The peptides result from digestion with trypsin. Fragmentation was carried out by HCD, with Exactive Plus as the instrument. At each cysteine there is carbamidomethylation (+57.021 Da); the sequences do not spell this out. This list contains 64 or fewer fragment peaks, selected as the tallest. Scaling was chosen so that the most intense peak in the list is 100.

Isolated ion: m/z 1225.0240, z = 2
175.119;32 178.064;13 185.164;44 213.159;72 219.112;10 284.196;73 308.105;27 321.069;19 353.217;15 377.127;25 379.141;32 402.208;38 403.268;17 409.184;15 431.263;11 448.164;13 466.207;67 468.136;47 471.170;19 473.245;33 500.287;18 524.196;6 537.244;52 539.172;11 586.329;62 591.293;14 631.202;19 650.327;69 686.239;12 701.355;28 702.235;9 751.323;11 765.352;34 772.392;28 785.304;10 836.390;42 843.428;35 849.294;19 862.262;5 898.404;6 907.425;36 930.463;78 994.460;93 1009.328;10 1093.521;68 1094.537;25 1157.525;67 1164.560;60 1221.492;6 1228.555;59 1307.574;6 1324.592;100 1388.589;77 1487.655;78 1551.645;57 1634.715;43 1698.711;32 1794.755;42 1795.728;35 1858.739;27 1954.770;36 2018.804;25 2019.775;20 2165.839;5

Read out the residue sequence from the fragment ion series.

With a charge of 2+, the precursor at m/z 1225.0240 amounts to 2448.033 Da as a neutral molecule.

From the C-terminus, the y series, with water plus one proton (19.018) as its origin:
y1 175.119: +156.101 = R
y3 409.184: +234.065 = a gap, perhaps M(+15.99) + S
y4 466.207: +57.023 = G
y5 537.244: +71.037 = A
y6 650.327: +113.083 = L/I
y7 765.352: +115.025 = D
y8 836.390: +71.038 = A
y9 907.425: +71.035 = A
y10 994.460: +87.035 = S
y11 1157.525: +163.065 = Y
y12 1228.555: +71.030 = A
y13 1388.589: +160.034 = C(+57.02)
y14 1551.645: +163.056 = Y
y15 1698.711: +147.066 = F
y16 1858.739: +160.028 = C(+57.02)
y18 2165.839: +307.100 = a gap, perhaps C(+57.02) + F
Taking the last y ion from MH+ leaves 283.20 = a stretch that the mass alone does not identify

The b series is read from the N-terminus and starts from a proton (1.007):
b2 213.159: +212.152 = a gap, perhaps L/I + V
b3 284.196: +71.037 = A
b4 431.263: +147.067 = F
b5 591.293: +160.030 = C(+57.02)
b6 751.323: +160.030 = C(+57.02)
b 1221.492: +470.169 = a stretch that the mass alone does not identify

These steps get as far as <212.152>AFCCFYCAYSAADLAG<234.065>R, leaving the gaps open. Read L as L or I.

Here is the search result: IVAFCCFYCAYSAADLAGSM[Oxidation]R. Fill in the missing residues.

IV weighs 212.152, for the gap of 212.152.
SM[Oxidation] weighs 234.067, for the gap of 234.065.
Its calculated mass is 2448.037 Da, and the precursor gives 2448.033.

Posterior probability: 99%
Fragment assignments: 175.119 [y1] | 185.164 [a2] | 213.159 [b2] | 219.112 [internal AF] | 284.196 [b3] | 308.105 [internal FC] | 321.069 [internal CC] | 379.141 [internal AFC] | 402.208 [y4-CH4SO] | 403.268 [a4] | 409.184 [y3] | 431.263 [b4] | 466.207 [y4] | 468.136 [internal FCC] | 471.170 [internal CFY] | 473.245 [y5-CH4SO] | 537.244 [y5] | 539.172 [internal AFCC] | 586.329 [y6-CH4SO] | 591.293 [b5] | 631.202 [internal CCFY] | 650.327 [y6] | 701.355 [y7-CH4SO] | 751.323 [b6] | 765.352 [y7] | 772.392 [y8-CH4SO] | 836.390 [y8] | 843.428 [y9-CH4SO] | 907.425 [y9] | 930.463 [y10-CH4SO] | 994.460 [y10] | 1093.521 [y11-CH4SO] | 1157.525 [y11] | 1164.560 [y12-CH4SO] | 1221.492 [b9] | 1228.555 [y12] | 1324.592 [y13-CH4SO] | 1388.589 [y13] | 1487.655 [y14-CH4SO] | 1551.645 [y14] | 1634.715 [y15-CH4SO] | 1698.711 [y15] | 1794.755 [y16-CH4SO] | 1858.739 [y16] | 1954.770 [y17-CH4SO] | 2018.804 [y17] | 2165.839 [y18]